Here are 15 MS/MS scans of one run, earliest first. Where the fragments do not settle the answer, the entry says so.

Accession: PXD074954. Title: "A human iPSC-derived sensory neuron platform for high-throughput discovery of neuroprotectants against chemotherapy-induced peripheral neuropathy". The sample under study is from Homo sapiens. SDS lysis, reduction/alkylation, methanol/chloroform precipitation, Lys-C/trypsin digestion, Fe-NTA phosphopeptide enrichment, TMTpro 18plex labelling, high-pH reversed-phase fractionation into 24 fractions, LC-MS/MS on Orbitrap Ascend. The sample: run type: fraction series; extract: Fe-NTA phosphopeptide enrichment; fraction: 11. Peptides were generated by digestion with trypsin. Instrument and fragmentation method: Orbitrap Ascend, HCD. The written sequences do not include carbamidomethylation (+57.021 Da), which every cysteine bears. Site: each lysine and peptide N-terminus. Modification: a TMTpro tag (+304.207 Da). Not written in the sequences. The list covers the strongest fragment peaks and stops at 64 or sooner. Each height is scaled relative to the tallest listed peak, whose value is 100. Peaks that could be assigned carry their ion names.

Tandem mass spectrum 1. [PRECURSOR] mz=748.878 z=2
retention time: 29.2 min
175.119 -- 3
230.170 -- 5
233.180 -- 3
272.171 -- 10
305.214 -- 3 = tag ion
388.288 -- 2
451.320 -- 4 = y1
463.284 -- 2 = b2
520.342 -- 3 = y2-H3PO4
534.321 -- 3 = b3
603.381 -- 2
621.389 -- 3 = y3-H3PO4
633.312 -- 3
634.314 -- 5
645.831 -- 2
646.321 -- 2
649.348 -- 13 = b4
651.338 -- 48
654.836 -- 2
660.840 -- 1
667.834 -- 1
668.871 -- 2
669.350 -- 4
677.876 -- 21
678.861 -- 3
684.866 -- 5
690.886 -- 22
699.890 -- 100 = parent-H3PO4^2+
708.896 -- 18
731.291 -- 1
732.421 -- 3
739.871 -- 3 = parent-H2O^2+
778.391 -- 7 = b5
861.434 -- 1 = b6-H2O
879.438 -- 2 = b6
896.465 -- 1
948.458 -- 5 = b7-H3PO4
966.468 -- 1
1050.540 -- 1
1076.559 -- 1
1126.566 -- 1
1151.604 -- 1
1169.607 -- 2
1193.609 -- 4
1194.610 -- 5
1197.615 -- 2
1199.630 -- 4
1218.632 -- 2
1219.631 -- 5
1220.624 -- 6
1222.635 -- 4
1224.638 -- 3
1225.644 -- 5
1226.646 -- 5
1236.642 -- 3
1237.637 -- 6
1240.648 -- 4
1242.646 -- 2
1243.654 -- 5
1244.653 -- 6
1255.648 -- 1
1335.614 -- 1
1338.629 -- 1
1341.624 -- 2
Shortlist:
* GTADETS(+79.97)K (95%)

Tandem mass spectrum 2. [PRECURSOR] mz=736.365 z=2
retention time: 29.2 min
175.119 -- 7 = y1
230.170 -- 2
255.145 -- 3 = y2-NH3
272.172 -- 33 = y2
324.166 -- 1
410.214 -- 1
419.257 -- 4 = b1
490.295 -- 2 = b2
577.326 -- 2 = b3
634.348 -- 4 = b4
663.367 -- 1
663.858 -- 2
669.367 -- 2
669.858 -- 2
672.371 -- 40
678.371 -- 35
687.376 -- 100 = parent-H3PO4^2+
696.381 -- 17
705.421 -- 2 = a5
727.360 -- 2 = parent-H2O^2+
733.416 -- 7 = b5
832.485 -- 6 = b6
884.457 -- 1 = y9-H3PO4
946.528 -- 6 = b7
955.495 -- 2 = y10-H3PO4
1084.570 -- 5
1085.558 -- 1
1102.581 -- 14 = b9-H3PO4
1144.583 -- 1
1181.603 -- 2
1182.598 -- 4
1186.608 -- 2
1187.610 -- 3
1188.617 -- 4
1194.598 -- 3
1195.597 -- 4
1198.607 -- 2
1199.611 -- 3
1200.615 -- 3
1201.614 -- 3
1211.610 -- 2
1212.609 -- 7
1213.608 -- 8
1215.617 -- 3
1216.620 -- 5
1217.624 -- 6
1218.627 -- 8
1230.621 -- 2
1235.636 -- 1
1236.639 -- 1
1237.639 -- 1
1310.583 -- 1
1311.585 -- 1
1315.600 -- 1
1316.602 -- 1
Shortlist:
* NASGVVNSS(+79.97)PR (90%)
* NASGVVNS(+79.97)SPR (5%)

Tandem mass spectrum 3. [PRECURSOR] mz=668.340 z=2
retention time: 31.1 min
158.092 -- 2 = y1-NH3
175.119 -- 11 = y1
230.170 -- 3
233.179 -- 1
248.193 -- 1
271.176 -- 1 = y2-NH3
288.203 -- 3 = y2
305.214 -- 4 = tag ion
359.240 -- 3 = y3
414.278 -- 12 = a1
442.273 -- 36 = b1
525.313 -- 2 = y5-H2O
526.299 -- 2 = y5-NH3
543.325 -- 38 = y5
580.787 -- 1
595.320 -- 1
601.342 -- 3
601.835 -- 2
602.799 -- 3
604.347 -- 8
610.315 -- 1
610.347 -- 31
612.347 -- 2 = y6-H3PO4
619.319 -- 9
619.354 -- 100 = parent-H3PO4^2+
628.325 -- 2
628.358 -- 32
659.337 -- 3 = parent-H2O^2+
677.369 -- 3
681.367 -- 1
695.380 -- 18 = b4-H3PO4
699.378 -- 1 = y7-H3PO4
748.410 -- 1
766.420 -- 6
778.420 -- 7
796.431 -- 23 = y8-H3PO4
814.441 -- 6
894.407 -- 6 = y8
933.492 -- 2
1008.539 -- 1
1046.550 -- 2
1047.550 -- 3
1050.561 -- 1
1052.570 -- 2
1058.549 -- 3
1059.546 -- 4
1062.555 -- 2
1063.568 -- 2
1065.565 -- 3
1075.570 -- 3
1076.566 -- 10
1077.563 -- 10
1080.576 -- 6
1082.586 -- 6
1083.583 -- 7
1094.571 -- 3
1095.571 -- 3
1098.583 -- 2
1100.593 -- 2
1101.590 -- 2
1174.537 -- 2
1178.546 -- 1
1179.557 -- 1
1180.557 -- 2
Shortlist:
* HPSS(+79.97)PSALR (98%)

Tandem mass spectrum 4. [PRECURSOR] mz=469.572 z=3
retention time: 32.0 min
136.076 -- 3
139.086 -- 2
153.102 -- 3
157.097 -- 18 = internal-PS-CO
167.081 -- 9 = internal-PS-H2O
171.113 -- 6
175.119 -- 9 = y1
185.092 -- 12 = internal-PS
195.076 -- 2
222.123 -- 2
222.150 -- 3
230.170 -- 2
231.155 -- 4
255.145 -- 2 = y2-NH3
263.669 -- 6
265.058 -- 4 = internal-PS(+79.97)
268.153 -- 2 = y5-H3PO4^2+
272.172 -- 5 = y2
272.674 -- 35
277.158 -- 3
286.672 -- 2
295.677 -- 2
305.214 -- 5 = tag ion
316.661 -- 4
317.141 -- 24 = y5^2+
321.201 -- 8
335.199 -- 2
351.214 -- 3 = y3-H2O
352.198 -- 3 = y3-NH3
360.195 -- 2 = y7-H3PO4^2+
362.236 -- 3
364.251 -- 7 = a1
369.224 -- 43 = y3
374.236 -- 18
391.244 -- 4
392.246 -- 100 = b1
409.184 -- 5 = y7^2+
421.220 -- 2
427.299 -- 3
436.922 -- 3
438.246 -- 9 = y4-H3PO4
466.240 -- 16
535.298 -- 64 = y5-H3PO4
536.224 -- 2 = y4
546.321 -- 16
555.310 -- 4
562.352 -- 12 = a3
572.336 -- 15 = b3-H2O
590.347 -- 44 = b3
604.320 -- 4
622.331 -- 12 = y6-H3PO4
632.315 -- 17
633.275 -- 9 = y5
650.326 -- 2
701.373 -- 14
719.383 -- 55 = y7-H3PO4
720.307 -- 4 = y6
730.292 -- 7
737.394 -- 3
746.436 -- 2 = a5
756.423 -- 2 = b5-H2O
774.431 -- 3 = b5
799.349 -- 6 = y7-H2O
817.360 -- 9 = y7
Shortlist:
* SPTPSPS(+79.97)PPR (99%)

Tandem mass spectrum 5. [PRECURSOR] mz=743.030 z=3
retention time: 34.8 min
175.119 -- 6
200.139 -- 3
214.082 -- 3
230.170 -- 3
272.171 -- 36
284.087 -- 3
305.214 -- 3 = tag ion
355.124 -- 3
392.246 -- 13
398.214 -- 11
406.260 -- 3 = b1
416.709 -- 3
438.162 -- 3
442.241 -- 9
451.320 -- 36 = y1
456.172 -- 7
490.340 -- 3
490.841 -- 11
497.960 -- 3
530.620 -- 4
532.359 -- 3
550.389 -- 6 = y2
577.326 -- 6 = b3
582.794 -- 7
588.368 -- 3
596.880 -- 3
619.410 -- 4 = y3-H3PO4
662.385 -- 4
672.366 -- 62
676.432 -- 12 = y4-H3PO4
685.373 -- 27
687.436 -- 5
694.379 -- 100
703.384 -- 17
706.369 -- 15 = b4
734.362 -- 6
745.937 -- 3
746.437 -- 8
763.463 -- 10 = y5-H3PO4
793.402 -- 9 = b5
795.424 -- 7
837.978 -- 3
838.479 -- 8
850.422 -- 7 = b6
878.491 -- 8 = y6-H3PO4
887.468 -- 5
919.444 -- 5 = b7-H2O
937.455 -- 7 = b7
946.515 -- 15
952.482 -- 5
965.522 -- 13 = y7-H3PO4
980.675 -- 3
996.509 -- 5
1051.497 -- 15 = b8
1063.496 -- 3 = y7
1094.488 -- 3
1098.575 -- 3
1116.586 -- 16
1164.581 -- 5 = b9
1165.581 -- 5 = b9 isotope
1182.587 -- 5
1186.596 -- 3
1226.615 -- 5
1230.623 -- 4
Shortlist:
* TGNESGSNLSDSGS(+79.97)VK (85%)
* TGNESGSNLSDS(+79.97)GSVK (10%)

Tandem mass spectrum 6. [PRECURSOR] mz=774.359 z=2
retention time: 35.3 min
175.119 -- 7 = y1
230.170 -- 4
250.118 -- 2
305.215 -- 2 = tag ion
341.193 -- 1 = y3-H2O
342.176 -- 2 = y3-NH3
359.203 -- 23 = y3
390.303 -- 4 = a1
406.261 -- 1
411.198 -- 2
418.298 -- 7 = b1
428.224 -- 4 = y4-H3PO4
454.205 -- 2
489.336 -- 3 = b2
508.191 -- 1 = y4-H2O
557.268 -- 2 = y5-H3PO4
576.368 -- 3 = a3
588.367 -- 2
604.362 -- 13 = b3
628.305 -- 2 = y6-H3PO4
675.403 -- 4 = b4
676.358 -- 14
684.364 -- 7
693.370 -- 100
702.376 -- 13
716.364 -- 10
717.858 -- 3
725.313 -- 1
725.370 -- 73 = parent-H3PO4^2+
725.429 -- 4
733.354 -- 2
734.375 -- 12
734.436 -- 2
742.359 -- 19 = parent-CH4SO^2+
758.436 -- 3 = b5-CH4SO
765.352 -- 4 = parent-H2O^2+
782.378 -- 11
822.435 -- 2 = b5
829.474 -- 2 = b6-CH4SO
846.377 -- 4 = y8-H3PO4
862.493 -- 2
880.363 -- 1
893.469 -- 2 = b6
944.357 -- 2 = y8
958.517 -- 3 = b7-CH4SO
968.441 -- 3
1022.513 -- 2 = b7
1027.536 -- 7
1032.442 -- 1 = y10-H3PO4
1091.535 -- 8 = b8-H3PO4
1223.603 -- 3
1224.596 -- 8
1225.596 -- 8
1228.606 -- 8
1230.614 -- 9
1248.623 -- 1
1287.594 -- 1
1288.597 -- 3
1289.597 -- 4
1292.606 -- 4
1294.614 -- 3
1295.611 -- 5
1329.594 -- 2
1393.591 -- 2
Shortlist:
* LADAM(+15.99)AES(+79.97)PSR (99%)

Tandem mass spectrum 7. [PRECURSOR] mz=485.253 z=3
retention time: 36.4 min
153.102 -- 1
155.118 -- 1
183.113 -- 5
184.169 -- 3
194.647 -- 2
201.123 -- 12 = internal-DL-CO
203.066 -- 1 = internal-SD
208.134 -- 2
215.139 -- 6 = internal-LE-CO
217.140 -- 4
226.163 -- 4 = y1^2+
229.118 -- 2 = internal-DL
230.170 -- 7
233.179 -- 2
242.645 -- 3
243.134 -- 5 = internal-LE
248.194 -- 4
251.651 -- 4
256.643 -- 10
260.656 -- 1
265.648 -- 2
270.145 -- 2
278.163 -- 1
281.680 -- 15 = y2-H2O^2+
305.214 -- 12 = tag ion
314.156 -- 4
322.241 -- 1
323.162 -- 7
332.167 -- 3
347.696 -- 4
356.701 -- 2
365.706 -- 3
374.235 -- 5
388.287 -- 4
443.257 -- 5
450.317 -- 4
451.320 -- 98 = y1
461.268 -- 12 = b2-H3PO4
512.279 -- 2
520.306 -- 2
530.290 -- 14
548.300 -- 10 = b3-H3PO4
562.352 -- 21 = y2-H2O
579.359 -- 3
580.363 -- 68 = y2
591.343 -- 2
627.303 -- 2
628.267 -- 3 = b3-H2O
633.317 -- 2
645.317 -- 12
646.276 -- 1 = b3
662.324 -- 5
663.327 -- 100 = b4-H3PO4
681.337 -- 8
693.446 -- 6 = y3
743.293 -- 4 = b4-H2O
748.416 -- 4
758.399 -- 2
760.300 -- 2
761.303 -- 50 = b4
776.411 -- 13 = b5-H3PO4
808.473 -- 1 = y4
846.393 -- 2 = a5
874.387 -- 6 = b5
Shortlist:
* S(+79.97)SSDLEK (70%)
* SS(+79.97)SDLEK (25%)

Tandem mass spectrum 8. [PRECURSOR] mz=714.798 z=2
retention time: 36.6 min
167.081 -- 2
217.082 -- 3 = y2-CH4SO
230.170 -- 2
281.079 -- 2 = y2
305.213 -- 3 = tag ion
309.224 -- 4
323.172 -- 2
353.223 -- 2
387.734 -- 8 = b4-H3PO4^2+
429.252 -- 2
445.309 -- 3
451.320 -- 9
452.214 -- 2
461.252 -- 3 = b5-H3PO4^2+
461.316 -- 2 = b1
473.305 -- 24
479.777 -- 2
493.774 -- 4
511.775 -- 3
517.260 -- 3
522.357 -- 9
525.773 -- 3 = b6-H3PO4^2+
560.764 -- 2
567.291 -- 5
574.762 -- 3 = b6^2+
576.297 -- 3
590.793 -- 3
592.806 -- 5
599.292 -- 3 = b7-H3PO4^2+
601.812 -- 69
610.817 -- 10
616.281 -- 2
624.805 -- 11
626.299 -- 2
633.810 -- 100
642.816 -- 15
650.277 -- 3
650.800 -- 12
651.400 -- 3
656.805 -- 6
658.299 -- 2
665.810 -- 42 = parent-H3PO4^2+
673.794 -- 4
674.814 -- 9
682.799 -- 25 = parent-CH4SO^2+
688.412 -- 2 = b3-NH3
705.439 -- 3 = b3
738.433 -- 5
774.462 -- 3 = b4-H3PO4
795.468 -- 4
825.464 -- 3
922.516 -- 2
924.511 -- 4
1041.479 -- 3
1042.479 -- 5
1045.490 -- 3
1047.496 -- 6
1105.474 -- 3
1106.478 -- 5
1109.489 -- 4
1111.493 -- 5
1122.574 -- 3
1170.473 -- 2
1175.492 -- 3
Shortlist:
* RLMS(+79.97)M(+15.99)EM(+15.99)D (90%)

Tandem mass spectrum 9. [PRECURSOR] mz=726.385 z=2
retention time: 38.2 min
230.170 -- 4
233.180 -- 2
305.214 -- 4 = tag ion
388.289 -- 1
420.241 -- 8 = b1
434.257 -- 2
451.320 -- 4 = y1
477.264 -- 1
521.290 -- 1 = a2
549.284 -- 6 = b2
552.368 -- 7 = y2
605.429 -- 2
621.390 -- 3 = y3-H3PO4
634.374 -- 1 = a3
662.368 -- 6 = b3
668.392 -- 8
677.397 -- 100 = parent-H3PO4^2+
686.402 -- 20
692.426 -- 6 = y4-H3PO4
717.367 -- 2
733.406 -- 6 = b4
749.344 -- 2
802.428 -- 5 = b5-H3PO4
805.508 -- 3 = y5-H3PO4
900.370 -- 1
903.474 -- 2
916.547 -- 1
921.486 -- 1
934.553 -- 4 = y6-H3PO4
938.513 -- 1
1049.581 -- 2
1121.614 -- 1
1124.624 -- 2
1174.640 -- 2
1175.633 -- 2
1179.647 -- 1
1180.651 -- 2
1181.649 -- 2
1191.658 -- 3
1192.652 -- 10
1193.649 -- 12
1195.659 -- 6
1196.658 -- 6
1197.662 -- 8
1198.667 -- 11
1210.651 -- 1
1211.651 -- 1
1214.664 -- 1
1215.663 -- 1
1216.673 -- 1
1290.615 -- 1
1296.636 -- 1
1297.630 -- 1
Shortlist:
* DELAS(+79.97)TK (99%)

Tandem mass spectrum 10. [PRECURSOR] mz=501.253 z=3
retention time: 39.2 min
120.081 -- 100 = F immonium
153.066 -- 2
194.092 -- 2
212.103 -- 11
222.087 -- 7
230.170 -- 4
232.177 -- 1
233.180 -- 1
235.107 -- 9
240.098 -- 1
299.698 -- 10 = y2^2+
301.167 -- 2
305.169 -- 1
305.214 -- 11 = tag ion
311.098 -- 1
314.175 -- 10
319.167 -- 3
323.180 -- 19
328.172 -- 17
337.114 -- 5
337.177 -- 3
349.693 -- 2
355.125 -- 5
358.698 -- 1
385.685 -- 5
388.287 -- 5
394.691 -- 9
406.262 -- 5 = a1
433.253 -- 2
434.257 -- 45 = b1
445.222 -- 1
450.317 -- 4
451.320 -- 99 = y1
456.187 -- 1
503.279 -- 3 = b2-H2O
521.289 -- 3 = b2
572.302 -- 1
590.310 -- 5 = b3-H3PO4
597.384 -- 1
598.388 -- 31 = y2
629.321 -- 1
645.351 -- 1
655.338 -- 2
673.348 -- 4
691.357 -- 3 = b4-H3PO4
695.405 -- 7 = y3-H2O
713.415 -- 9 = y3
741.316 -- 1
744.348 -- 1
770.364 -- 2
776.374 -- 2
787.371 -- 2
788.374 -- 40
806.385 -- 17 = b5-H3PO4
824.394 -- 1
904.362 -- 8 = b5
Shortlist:
* ESS(+79.97)TDFK (80%)
* ESST(+79.97)DFK (15%)

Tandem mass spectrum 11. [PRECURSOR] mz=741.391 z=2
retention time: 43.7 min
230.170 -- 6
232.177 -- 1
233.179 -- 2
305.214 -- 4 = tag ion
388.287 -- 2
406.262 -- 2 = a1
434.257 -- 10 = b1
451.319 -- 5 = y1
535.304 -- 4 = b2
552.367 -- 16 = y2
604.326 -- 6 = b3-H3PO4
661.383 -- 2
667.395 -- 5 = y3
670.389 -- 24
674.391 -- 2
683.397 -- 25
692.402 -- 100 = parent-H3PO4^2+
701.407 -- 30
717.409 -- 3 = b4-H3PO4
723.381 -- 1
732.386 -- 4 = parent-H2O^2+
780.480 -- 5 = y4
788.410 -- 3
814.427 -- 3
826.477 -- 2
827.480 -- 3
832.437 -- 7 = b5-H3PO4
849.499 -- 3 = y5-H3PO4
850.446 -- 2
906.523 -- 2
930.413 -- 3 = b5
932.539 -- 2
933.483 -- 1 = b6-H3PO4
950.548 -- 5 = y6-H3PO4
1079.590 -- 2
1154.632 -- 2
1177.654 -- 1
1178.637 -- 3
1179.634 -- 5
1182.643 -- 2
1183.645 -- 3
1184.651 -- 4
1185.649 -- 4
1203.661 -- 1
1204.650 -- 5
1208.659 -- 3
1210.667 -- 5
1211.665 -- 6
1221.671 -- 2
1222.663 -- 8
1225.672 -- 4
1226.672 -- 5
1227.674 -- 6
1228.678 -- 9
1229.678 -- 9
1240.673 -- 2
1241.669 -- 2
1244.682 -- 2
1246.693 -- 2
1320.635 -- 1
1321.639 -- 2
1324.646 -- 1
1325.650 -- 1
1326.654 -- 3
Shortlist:
* ETS(+79.97)LDTK (98%)

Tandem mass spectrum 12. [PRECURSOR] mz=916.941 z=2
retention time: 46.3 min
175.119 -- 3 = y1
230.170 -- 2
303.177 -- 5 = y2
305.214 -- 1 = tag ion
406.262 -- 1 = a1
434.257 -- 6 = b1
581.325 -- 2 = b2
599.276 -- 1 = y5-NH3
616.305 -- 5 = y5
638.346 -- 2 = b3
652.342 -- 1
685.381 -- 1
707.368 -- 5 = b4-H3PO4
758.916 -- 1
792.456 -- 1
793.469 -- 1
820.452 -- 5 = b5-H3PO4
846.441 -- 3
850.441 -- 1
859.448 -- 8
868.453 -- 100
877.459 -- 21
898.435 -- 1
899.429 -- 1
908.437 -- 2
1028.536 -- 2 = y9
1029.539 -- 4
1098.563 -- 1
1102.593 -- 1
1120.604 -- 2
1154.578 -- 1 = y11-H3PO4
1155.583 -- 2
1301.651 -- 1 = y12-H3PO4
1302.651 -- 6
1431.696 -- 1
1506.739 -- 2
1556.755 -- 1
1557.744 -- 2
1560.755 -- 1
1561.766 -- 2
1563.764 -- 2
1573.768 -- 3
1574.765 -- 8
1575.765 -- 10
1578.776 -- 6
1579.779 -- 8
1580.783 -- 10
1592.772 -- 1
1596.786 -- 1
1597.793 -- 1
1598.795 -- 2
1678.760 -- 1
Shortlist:
* EFGS(+79.97)LPTTPSEQR (98%)

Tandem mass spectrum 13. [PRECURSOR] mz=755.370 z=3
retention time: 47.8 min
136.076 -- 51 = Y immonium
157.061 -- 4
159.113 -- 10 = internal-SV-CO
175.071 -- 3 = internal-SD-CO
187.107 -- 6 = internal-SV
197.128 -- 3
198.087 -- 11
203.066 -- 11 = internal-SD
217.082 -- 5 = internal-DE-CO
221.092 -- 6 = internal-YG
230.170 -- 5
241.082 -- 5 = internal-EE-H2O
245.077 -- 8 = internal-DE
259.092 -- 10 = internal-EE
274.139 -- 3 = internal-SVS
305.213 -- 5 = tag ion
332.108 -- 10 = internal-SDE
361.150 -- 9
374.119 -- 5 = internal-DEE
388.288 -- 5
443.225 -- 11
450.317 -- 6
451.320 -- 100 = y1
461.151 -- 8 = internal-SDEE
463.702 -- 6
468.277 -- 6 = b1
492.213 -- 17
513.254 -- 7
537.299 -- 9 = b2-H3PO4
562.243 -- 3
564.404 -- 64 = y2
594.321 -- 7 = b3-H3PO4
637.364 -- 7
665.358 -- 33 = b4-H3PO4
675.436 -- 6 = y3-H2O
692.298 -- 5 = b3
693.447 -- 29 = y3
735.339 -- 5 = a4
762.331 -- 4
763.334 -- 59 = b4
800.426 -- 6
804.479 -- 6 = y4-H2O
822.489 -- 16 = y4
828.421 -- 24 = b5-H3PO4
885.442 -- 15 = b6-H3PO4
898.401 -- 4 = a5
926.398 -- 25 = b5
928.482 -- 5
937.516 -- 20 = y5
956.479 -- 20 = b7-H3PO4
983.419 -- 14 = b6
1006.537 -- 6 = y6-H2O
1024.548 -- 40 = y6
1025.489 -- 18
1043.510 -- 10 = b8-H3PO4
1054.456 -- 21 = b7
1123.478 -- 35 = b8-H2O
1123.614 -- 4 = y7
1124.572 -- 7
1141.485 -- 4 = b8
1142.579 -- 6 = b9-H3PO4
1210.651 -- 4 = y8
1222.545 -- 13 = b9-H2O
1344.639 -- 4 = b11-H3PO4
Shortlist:
* YS(+79.97)GAYGASVSDEELK (99%)

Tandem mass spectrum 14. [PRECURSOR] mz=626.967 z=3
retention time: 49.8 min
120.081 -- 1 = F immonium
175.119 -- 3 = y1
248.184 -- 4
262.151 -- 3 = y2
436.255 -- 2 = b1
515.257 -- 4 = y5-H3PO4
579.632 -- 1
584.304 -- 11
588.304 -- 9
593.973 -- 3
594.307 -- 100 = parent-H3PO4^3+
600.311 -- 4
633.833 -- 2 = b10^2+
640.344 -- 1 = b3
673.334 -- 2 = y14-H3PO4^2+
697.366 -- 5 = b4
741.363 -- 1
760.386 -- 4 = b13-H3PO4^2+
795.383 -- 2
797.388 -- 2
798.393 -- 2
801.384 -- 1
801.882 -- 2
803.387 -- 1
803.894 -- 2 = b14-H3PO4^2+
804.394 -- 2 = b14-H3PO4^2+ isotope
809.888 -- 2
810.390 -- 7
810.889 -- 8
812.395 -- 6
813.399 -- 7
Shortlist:
* MFGGPGTASRPSS(+79.97)SR (55%)
* MFGGPGTASRPS(+79.97)SSR (30%)
* something unlisted (15%)

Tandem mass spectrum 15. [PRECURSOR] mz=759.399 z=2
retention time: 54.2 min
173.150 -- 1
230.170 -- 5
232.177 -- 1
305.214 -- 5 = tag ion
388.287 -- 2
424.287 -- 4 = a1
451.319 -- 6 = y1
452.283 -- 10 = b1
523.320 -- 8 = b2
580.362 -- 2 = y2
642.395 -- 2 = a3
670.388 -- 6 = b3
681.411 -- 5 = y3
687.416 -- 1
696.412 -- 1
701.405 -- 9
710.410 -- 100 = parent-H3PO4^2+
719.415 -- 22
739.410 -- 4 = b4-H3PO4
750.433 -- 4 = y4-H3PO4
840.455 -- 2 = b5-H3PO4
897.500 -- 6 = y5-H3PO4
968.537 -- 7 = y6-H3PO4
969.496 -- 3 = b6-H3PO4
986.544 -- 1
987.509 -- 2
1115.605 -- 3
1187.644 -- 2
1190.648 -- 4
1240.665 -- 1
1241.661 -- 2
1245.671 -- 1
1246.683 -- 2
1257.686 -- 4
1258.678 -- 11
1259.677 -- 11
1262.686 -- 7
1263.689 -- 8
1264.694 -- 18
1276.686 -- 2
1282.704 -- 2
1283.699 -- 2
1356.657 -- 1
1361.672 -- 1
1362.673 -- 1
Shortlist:
* FAFS(+79.97)TEK (98%)